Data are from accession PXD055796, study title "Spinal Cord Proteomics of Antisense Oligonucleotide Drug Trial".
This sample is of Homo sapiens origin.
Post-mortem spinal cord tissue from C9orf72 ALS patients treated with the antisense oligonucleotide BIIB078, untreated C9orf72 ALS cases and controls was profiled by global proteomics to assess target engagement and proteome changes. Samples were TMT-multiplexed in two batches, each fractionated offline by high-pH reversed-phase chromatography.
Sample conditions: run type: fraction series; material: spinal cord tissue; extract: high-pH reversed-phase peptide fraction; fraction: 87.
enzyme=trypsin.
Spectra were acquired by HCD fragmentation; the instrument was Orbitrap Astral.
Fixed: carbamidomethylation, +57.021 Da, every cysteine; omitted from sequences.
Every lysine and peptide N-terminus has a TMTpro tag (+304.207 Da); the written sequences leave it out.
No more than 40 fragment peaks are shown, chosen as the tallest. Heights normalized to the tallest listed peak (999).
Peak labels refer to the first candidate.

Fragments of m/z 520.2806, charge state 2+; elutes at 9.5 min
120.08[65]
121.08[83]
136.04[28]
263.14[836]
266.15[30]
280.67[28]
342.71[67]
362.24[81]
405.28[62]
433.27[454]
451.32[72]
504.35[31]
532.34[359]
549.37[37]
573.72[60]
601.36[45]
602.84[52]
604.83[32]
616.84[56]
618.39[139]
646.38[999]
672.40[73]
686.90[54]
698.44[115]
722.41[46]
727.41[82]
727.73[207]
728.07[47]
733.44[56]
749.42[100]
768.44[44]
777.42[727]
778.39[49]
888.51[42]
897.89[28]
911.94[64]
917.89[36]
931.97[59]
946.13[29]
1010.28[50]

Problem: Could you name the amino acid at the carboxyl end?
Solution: Phenylalanine [F].

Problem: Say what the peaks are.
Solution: 120.08 F immonium, 263.14 y2, 362.24 b1, 405.28 a2, 433.27 b2, 504.35 a3, 532.34 b3, 618.39 a4, 646.38 b4, 749.42 a5, 777.42 b5

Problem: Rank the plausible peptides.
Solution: GAVNMPF
Confidence: very likely, 90%

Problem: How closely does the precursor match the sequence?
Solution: Error in ppm: -2.5 (calculated m/z 520.2819).